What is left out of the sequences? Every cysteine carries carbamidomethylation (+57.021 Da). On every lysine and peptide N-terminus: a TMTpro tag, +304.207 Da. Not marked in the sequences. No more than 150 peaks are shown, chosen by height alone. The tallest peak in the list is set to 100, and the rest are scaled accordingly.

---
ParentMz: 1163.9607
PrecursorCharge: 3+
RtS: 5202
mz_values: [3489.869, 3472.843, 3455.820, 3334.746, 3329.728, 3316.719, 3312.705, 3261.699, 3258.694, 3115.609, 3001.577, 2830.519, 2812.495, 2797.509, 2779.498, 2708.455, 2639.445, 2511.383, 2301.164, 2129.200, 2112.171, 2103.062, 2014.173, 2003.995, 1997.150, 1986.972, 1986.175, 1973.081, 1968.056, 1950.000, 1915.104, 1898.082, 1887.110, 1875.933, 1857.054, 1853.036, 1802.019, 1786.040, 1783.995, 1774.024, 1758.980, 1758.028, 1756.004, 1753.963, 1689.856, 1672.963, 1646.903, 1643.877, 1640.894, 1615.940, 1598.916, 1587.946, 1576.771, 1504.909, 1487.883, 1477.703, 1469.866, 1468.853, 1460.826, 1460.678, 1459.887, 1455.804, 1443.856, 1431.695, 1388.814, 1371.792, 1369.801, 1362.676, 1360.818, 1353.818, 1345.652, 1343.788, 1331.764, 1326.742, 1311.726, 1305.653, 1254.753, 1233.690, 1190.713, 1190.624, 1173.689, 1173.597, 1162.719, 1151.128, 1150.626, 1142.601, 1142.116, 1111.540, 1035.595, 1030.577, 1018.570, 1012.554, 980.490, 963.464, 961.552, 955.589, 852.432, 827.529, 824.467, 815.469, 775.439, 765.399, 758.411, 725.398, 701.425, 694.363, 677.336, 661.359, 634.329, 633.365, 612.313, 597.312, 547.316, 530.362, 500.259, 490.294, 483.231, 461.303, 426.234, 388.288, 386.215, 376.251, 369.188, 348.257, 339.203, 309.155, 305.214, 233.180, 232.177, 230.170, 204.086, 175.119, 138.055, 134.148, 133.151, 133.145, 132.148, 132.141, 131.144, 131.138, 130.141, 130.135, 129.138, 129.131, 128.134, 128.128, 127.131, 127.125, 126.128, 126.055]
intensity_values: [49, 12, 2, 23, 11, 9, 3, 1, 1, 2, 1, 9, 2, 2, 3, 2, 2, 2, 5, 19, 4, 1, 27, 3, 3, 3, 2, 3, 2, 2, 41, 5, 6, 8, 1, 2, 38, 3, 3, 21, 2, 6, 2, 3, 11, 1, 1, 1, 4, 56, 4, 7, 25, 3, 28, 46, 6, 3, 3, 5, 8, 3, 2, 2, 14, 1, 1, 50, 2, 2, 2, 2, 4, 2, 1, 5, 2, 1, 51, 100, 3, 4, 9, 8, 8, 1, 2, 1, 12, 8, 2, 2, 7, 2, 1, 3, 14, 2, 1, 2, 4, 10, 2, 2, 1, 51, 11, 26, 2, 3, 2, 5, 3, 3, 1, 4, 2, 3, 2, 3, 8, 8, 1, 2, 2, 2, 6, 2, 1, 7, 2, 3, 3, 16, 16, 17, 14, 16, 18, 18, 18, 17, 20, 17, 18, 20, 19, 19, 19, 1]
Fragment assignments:
175.119  y(1)
386.215  y(3)
500.259  y(4)
597.312  y(5)
694.363  y(6)
765.399  y(7)
852.432  y(8)
980.490  y(9)
1190.624  y(11)
1305.653  y(12)
1362.676  y(13)
376.251  b(1)
490.294  b(2)
547.316  b(3)
661.359  b(4)
758.411  b(5)
1190.713  b(6)
1388.814  b(8)
1487.883  b(9)
1615.940  b(10)
1802.019  b(11)
1915.104  b(12)
2014.173  b(13)
1150.626  b(16)^2
369.188  y(3)-17
483.231  y(4)-17
677.336  y(6)-17
963.464  y(9)-17
1173.597  y(11)-17
1345.652  y(13)-17
2812.495  y(23)-17
1173.689  b(6)-17
1371.792  b(8)-17
1469.866  b(9)-18
1598.916  b(10)-17
1783.995  b(11)-18
1898.082  b(12)-17
1997.150  b(13)-17
1142.116  b(16)-17^2
2708.455  b(20)-17
2779.498  b(21)-17
348.257  a(1)
633.365  a(4)
1162.719  a(6)
1360.818  a(8)
1459.887  a(9)
1587.946  a(10)
1774.024  a(11)
1887.110  a(12)
1986.175  a(13)
3489.869  precursor
309.155  int. PPN
339.203  int. PLQ
426.234  int. PTVQ
530.362  int. PK
612.313  int. PTVQW
701.425  int. GNPK
725.398  int. PTVQWL
827.529  int. PKPTV
955.589  int. PKPTVQ
305.214  cleaved tag
126.128  tag reporter
127.125  tag reporter
127.131  tag reporter
128.128  tag reporter
128.134  tag reporter
129.131  tag reporter
129.138  tag reporter
130.135  tag reporter
130.141  tag reporter
131.138  tag reporter
131.144  tag reporter
132.141  tag reporter
132.148  tag reporter
133.145  tag reporter
133.151  tag reporter
134.148  tag reporter
1151.128  b(16)^2 iso1
Interpretation: ANGNPKPTVQWLVNGDPLQSAPPNPNR
Certainty: very strong
Formula: C142[13C]14H247N41[15N]4O45
Mass error: -4.9 ppm
Matched intensity: 76%
Bonds covered: 23 of 26
Species: Rattus norvegicus

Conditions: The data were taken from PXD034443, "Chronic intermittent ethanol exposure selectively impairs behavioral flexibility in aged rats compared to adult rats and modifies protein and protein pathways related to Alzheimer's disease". In terms of species, the sample is from Rattus norvegicus. Recorded for this sample: material: hippocampus; time: young adult (8 weeks old at start); tmt mix: ethanol gavage and water gavage rats; fraction: 8. Enzyme: trypsin. Instrument: Q Exactive HF.